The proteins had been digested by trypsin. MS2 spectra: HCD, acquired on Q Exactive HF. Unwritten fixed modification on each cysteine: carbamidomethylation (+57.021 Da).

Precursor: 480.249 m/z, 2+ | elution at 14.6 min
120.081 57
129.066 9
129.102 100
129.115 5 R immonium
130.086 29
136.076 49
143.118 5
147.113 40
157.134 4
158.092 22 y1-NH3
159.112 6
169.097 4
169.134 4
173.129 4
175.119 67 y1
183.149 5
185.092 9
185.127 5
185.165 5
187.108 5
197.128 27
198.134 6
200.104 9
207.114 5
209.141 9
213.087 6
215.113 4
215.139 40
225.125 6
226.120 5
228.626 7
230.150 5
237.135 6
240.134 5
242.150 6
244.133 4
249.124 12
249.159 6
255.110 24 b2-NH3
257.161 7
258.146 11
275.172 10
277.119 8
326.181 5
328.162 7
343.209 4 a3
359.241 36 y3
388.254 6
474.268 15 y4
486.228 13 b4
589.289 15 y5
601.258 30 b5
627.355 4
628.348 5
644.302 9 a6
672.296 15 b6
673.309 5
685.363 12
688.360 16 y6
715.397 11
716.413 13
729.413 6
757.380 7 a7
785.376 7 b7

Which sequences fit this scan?
DRVDDALR [0.99]